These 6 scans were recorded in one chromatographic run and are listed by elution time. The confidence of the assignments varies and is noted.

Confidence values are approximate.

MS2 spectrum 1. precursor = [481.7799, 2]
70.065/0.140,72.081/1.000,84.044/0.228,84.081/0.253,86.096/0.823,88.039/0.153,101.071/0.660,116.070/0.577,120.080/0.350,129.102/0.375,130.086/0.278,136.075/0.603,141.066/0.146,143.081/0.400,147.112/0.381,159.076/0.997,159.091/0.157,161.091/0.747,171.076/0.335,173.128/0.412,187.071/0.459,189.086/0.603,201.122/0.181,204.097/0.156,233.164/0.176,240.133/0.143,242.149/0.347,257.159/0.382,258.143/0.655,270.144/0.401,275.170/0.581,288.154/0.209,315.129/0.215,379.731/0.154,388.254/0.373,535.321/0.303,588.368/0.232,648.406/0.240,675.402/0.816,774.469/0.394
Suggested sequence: STVSSLLQK, near certain, 99%
Mods: none
Taxon: Homo sapiens
Peak identities:
V immonium: 72.081
Q-NH3 immonium: 84.044
K-NH3 immonium: 84.081
L/I immonium: 86.096
Q immonium: 101.071
y1-H2O: 129.102
y1-NH3: 130.086
y1: 147.112
a2: 161.091
b2-H2O: 171.076
internal TV-CO: 173.128
b2: 189.086
internal TV: 201.122
internal LQ: 242.149
y2-H2O: 257.159
y2-NH3: 258.143
b3-H2O: 270.144
y2: 275.170
b3: 288.154
y3: 388.254
y5: 588.368
y6: 675.402
y7: 774.469

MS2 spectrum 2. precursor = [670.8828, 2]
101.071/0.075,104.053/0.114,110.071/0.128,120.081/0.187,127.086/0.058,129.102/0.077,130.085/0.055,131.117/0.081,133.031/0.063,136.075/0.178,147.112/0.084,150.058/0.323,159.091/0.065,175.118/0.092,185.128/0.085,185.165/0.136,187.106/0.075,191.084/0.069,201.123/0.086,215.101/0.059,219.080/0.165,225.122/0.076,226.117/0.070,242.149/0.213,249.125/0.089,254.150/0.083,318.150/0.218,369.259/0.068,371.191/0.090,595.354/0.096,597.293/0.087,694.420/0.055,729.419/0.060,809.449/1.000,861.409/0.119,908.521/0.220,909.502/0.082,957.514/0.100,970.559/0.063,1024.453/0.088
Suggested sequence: LQELQAALQQAK, very likely, 90%
Mods: none
Taxon: Homo sapiens
Peak identities:
Q immonium: 101.071
y1-H2O: 129.102
y1-NH3: 130.085
y1: 147.112
y2-NH3: 201.123
b2-NH3: 225.122
b2: 242.149
b3: 371.191
y7: 729.419
y9: 970.559

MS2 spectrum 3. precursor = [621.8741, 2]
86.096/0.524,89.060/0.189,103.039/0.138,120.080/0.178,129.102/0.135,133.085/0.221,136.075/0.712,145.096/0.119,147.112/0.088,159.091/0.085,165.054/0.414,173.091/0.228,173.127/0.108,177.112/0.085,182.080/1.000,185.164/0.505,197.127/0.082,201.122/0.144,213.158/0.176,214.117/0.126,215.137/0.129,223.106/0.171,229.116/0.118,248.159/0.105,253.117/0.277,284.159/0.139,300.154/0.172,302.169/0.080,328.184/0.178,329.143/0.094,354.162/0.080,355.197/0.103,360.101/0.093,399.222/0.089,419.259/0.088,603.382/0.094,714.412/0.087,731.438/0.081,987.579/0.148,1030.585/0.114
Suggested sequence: DVNVAIAAIKTK, very likely, 90%
Mods: none
Taxon: Homo sapiens
Peak identities:
L/I immonium: 86.096
y1-H2O: 129.102
y1: 147.112
y2: 248.159
b3: 329.143

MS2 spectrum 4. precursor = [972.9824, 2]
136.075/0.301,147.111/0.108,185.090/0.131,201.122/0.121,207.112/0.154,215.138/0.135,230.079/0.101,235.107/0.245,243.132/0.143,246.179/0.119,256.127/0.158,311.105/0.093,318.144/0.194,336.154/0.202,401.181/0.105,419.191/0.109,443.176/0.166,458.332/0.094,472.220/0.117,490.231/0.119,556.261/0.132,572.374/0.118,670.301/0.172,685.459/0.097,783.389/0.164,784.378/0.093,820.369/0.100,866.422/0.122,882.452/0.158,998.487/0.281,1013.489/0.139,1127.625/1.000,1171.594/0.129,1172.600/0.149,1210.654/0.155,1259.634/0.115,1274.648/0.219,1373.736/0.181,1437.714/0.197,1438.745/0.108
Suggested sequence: YATTAYM(ox)PSEEINLVVK, near certain, 99%
Mods: oxidation on M7
Taxon: Homo sapiens
Peak identities:
Y immonium: 136.075
y1: 147.111
internal PS: 185.090
a2: 207.112
internal EI-CO: 215.138
b2: 235.107
internal EI: 243.132
y2: 246.179
internal YM(ox): 311.105
b3-H2O: 318.144
b3: 336.154
b4-H2O: 419.191
internal PSEE: 443.176
y4: 458.332
b5-H2O: 490.231
internal PSEEI: 556.261
y5: 572.374
internal PSEEIN: 670.301
y6: 685.459
y16-H2O++: 882.452
y10: 1127.625
y11-CH4SO: 1210.654
y11: 1274.648
y12: 1437.714

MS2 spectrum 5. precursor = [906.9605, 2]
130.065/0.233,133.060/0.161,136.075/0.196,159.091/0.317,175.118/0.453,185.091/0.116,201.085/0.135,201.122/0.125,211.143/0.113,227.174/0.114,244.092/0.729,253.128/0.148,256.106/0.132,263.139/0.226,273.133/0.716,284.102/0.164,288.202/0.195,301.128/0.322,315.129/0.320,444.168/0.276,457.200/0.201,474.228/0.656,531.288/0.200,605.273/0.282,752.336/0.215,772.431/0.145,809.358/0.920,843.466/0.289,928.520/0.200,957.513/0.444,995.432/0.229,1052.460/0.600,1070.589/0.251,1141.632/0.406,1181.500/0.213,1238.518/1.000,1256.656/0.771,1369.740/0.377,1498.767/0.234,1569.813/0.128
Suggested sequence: unknown

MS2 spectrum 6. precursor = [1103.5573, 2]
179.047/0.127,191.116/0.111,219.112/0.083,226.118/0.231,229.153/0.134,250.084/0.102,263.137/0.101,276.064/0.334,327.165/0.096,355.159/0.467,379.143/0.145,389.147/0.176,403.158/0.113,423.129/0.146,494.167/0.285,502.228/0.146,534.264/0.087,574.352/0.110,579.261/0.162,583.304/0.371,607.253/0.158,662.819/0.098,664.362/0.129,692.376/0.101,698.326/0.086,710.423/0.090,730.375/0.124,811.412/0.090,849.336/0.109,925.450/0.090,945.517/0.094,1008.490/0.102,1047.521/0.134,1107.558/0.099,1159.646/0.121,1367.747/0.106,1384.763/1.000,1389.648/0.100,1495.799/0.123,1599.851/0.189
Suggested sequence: AFC(cam)DLSQPQTLEELNTVLK, very likely, 90%
Mods: carbamidomethylation on C3
Taxon: Homo sapiens
Peak identities:
a2: 191.116
b2: 219.112
internal PQT: 327.165
b3: 379.143
internal C(cam)DL: 389.147
internal FC(cam)D: 423.129
b4: 494.167
y5: 574.352
a5: 579.261
b5: 607.253
y8: 945.517
y10: 1159.646
y12-NH3: 1367.747
y12: 1384.763
y13-NH3: 1495.799
y14: 1599.851

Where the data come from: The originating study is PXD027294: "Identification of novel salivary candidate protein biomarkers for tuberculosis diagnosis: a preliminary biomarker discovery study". Sample species: Homo sapiens. Digest: trypsin. Run on Q Exactive, fragmented with HCD.